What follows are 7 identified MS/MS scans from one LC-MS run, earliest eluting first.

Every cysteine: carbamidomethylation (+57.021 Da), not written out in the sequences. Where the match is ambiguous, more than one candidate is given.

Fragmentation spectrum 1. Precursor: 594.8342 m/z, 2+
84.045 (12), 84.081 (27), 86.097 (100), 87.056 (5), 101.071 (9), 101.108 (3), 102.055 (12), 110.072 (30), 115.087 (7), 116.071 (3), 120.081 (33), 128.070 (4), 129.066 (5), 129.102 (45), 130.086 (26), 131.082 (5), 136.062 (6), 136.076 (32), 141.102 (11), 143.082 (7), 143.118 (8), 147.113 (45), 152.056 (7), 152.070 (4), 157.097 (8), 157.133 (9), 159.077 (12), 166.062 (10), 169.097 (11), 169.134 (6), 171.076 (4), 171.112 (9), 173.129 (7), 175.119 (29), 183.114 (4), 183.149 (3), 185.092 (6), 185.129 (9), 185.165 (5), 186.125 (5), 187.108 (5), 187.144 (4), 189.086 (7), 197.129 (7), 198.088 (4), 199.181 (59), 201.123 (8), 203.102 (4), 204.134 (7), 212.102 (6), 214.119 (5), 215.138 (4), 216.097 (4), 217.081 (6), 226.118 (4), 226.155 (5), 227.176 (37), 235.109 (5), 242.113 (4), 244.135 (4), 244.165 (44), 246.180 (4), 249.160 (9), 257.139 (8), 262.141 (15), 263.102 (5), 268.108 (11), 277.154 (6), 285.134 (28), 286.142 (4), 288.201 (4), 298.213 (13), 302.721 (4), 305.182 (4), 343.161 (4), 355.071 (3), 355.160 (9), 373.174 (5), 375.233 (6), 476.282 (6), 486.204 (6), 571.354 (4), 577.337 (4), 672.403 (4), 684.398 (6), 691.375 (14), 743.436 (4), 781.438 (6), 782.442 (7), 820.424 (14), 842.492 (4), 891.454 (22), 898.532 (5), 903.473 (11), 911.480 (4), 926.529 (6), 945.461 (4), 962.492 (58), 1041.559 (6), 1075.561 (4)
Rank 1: LLAAENTTSIR, 99%
Calculated mass: 1187.6510 Da
Intensity explained: 35%
Species: Caenorhabditis elegans
Annotation:
m/z 84.045: immonium E-H2O
m/z 86.097: immonium L/I
m/z 87.056: immonium N
m/z 102.055: immonium E
m/z 175.119: y1
m/z 199.181: a2
m/z 227.176: b2
m/z 288.201: y2
m/z 298.213: b3
m/z 375.233: y3
m/z 476.282: y4
m/z 577.337: y5
m/z 691.375: y6
m/z 820.424: y7
m/z 891.454: y8
m/z 945.461: y9-NH3
m/z 962.492: y9

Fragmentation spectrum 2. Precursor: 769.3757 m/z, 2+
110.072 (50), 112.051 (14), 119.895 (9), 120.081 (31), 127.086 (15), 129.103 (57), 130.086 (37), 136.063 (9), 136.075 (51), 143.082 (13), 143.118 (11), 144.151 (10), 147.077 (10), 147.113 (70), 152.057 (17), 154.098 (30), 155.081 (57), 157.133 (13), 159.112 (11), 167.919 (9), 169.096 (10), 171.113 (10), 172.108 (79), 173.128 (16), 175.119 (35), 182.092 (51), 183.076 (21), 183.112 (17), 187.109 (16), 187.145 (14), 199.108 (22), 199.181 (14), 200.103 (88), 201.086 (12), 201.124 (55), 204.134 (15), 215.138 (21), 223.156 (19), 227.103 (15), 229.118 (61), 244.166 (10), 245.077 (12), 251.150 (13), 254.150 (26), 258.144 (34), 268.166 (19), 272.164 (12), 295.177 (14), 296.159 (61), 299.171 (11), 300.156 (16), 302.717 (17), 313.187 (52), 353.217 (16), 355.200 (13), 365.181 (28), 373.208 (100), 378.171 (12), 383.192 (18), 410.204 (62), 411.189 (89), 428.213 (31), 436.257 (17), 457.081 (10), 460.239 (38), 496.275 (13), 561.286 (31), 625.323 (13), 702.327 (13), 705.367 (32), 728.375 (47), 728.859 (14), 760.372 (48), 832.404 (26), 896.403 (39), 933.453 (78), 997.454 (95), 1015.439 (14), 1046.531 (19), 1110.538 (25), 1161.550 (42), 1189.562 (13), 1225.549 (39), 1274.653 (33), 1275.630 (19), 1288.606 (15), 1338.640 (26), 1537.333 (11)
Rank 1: QALDITSTM[Oxidation]TSPEK, 99%
Calculated mass: 1536.7341 Da
Intensity explained: 62%
Species: Caenorhabditis elegans
Annotation:
m/z 129.103: y1-H2O
m/z 130.086: y1-NH3
m/z 147.113: y1
m/z 172.108: a2
m/z 182.092: b2-H2O
m/z 183.076: b2-NH3
m/z 187.145: internal IT-CO
m/z 199.108: internal PE-CO
m/z 200.103: b2
m/z 201.124: internal LD-CO
m/z 215.138: internal IT
m/z 227.103: internal PE
m/z 229.118: internal LD
m/z 258.144: y2-H2O
m/z 295.177: b3-H2O
m/z 296.159: b3-NH3
m/z 300.156: internal ALD
m/z 313.187: b3
m/z 355.200: y3-H2O
m/z 373.208: y3
m/z 410.204: b4-H2O
m/z 411.189: b4-NH3
m/z 428.213: b4
m/z 460.239: y4
m/z 561.286: y5
m/z 625.323: b6-NH3
m/z 760.372: p-H2O++
m/z 832.404: y8-CH4SO
m/z 896.403: y8
m/z 933.453: y9-CH4SO
m/z 997.454: y9
m/z 1046.531: y10-CH4SO
m/z 1110.538: y10
m/z 1225.549: y11
m/z 1274.653: y12-CH4SO
m/z 1338.640: y12

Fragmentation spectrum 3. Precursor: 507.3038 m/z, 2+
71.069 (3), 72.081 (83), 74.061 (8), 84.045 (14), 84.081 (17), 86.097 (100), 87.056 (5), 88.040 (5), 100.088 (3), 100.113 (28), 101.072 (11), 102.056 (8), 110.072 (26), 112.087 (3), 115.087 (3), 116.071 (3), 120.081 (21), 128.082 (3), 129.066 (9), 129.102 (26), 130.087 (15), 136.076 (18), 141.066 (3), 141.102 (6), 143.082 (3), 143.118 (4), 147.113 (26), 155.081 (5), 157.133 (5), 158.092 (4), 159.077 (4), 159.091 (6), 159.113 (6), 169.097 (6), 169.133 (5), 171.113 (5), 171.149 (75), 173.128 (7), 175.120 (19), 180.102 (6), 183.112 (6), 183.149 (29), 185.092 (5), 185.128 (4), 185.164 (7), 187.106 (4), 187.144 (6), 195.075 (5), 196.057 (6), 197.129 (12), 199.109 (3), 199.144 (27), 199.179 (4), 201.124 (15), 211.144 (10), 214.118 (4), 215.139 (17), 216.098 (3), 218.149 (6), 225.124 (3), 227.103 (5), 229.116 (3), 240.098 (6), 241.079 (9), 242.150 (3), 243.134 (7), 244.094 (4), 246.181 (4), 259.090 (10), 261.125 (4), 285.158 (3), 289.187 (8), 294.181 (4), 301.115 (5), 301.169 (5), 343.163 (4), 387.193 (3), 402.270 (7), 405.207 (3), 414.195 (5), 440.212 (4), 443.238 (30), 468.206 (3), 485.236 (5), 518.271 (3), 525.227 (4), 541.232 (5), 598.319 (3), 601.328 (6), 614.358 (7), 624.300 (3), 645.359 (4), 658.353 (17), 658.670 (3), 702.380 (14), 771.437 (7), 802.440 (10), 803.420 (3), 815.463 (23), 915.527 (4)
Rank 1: VVLGNELAAK, 99%
Calculated mass: 1012.5917 Da
Intensity explained: 46%
Species: Caenorhabditis elegans
Annotation:
m/z 72.081: immonium V
m/z 84.045: immonium E-H2O
m/z 84.081: immonium K-NH3
m/z 86.097: immonium L/I
m/z 87.056: immonium N
m/z 102.056: immonium E
m/z 129.102: y1-H2O
m/z 130.087: y1-NH3
m/z 147.113: y1
m/z 171.149: a2
m/z 199.144: b2
m/z 201.124: y2-NH3
m/z 218.149: y2
m/z 285.158: internal LGN
m/z 289.187: y3
m/z 301.115: internal GNE
m/z 402.270: y4
m/z 414.195: internal LGNE
m/z 645.359: y6
m/z 702.380: y7
m/z 815.463: y8

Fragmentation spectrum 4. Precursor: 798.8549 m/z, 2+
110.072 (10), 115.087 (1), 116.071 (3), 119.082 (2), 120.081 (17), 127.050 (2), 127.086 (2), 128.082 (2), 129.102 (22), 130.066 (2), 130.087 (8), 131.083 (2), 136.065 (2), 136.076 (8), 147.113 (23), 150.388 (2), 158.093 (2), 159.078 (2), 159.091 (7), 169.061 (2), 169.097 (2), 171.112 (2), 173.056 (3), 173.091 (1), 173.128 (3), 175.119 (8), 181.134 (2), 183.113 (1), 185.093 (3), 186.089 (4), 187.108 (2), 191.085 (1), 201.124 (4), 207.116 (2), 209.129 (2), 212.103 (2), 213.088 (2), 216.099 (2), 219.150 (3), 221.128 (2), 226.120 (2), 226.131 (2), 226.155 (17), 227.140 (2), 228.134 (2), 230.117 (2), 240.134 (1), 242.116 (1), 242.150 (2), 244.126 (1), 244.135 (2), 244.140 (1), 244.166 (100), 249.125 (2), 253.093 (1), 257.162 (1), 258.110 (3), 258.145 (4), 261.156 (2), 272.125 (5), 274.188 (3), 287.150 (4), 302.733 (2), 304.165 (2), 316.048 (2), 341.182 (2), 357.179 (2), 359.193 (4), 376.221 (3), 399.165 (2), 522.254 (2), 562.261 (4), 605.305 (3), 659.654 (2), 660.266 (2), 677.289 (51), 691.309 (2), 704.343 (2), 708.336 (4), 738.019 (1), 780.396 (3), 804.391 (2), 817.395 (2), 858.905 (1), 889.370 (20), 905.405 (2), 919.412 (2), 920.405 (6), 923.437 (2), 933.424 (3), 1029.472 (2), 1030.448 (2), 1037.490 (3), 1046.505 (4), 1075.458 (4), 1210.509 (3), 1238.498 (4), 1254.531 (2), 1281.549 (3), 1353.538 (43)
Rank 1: FREEDPDWYDPK, 99%
Calculated mass: 1595.6892 Da
Intensity explained: 68%
Species: Caenorhabditis elegans
Annotation:
m/z 120.081: immonium F
m/z 129.102: y1-H2O
m/z 130.087: y1-NH3
m/z 136.076: immonium Y
m/z 147.113: y1
m/z 159.091: immonium W
m/z 185.093: internal DP-CO
m/z 213.088: internal DP
m/z 226.155: y2-H2O
m/z 227.140: y2-NH3
m/z 244.166: y2
m/z 287.150: b2-NH3
m/z 341.182: y3-H2O
m/z 359.193: y3
m/z 399.165: internal PDW
m/z 522.254: y4
m/z 562.261: b4
m/z 660.266: b5-NH3
m/z 677.289: b5
m/z 691.309: y5-NH3
m/z 708.336: y5
m/z 889.370: b7
m/z 920.405: y7
m/z 1075.458: b8
m/z 1210.509: a9
m/z 1238.498: b9
m/z 1353.538: b10

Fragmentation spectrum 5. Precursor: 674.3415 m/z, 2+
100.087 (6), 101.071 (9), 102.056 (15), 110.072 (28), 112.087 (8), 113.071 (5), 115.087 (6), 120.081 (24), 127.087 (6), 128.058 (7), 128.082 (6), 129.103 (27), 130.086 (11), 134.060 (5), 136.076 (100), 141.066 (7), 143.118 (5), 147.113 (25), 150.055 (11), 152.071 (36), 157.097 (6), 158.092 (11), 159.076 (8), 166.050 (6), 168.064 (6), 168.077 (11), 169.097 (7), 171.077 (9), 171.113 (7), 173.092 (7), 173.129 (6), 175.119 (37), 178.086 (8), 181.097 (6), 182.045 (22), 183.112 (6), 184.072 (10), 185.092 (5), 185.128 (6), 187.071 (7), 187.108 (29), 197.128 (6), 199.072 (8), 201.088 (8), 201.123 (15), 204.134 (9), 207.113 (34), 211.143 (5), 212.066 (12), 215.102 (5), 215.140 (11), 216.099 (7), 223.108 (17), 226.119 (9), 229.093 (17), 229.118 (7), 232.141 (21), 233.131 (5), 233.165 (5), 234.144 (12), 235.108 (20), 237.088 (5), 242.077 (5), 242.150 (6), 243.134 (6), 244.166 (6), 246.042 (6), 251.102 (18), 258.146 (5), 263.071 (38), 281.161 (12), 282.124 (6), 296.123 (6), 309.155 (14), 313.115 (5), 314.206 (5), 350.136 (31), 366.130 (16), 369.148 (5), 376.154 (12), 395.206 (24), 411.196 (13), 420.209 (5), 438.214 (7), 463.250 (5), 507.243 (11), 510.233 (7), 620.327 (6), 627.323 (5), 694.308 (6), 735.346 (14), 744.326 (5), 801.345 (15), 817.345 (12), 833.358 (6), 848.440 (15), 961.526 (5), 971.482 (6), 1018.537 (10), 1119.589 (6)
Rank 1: NNTGIIDLSGESK, 90%
Calculated mass: 1346.6678 Da
Intensity explained: 17%
Species: Caenorhabditis elegans
Annotation:
m/z 102.056: immonium E
m/z 129.103: y1-H2O
m/z 130.086: y1-NH3
m/z 147.113: y1
m/z 212.066: b2-NH3
m/z 229.093: b2
m/z 234.144: y2
m/z 313.115: b3-NH3
m/z 369.148: b4-H2O
m/z 420.209: y4
m/z 507.243: y5
m/z 620.327: y6
m/z 735.346: y7
m/z 848.440: y8
m/z 961.526: y9
m/z 1018.537: y10
m/z 1119.589: y11

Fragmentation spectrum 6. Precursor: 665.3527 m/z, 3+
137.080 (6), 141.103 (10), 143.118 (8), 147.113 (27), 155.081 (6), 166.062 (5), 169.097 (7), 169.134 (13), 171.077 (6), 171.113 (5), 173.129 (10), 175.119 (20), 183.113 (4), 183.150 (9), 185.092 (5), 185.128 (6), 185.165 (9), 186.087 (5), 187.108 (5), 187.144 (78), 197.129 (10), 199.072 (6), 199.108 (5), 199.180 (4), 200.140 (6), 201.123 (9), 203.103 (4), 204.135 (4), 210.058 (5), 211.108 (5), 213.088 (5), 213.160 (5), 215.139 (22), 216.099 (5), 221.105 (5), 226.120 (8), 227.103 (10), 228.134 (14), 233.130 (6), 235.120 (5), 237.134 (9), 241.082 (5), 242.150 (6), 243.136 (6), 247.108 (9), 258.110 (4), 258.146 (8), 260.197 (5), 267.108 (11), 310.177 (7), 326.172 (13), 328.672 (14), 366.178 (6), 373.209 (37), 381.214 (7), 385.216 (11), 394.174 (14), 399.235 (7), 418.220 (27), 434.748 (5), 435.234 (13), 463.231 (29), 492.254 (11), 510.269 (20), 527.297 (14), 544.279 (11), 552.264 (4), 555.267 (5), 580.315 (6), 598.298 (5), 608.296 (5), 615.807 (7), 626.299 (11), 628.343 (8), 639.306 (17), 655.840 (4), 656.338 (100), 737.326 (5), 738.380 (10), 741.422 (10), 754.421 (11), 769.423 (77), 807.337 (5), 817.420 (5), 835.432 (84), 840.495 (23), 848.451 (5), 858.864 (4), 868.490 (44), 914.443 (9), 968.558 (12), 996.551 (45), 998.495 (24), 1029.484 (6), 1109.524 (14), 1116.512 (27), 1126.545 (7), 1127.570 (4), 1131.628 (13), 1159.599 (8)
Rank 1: RELQELVQYPVEHPEK, 99%
Calculated mass: 1993.0269 Da
Intensity explained: 64%
Annotation:
m/z 147.113: y1
m/z 169.134: internal PV-CO
m/z 185.165: internal LV-CO
m/z 187.108: y3++
m/z 197.129: internal PV
m/z 199.108: internal PE-CO
m/z 200.140: internal VQ-CO
m/z 213.160: internal LV
m/z 215.139: internal EL-CO
m/z 227.103: internal PE
m/z 228.134: internal VQ
m/z 235.120: internal HP
m/z 242.150: internal LQ
m/z 243.136: internal EL
m/z 258.110: internal QE
m/z 258.146: y2-H2O
m/z 267.108: internal EH
m/z 326.172: internal PVE
m/z 328.672: b5++
m/z 366.178: internal VEH
m/z 373.209: y3
m/z 385.216: b6++
m/z 399.235: b3
m/z 418.220: y7++
m/z 434.748: b7++
m/z 463.231: internal PVEH
m/z 492.254: y4-H2O
m/z 510.269: y4
m/z 527.297: b4
m/z 555.267: y9-NH3++
m/z 580.315: b9++
m/z 628.343: a5
m/z 639.306: y5
m/z 656.338: b5
m/z 738.380: y6
m/z 741.422: a6
m/z 769.423: b6
m/z 817.420: y7-H2O
m/z 835.432: y7
m/z 840.495: a7
m/z 868.490: b7
m/z 968.558: a8
m/z 996.551: b8
m/z 998.495: y8
m/z 1109.524: y9-NH3
m/z 1126.545: y9

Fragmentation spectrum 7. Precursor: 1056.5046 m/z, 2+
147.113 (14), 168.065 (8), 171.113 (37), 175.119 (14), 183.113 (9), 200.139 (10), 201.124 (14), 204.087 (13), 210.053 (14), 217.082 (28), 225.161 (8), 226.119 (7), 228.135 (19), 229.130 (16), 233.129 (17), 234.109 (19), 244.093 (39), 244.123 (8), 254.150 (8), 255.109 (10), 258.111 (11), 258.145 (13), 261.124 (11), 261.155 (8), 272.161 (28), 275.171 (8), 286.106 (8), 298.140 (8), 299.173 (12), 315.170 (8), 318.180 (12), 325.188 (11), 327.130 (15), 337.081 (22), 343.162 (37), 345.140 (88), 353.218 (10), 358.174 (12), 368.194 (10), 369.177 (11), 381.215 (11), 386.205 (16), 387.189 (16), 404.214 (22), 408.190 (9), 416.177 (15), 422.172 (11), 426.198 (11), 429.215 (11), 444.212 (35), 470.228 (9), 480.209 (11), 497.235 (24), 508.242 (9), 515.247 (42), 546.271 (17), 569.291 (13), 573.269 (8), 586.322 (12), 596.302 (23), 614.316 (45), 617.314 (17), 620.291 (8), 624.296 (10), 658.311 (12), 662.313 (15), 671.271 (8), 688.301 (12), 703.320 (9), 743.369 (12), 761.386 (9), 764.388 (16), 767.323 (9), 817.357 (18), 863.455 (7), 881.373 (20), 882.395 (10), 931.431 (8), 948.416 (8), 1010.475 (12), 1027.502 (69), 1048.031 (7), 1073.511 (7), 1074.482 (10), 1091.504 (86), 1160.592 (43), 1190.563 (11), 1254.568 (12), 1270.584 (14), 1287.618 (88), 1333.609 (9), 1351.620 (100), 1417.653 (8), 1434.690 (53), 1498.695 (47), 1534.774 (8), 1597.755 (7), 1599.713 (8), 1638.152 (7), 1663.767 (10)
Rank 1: AVTDQVFPYPLNM[Oxidation]TDEQK, 99%
Calculated mass: 2110.9881 Da
Intensity explained: 59%
Species: Caenorhabditis elegans
Annotation:
m/z 147.113: y1
m/z 171.113: b2
m/z 254.150: b3-H2O
m/z 258.145: y2-NH3
m/z 272.161: b3
m/z 275.171: y2
m/z 325.188: internal PLN
m/z 327.130: internal TDQ-H2O
m/z 343.162: internal DQV
m/z 345.140: internal TDQ
m/z 358.174: internal PYP
m/z 369.177: b4-H2O
m/z 386.205: y3-H2O
m/z 387.189: b4
m/z 404.214: y3
m/z 408.190: internal FPY
m/z 444.212: internal VTDQ
m/z 497.235: b5-H2O
m/z 515.247: b5
m/z 573.269: internal PLNM[Oxidation]T
m/z 586.322: a6
m/z 596.302: b6-H2O
m/z 614.316: b6
m/z 620.291: y5
m/z 688.301: internal PLNM[Oxidation]TD
m/z 743.369: b7-H2O
m/z 761.386: b7
m/z 767.323: y6
m/z 881.373: y7
m/z 1027.502: y9-CH4SO
m/z 1074.482: y9-NH3
m/z 1091.504: y9
m/z 1190.563: y10-CH4SO
m/z 1254.568: y10
m/z 1287.618: y11-CH4SO
m/z 1333.609: y11-H2O
m/z 1351.620: y11
m/z 1434.690: y12-CH4SO
m/z 1498.695: y12
m/z 1597.755: y13

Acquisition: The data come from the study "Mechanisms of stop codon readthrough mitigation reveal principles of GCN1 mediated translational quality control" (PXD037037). Organisms in this study: Caenorhabditis elegans and Homo sapiens. Digest: trypsin. Data were collected with HCD fragmentation on Q Exactive HF.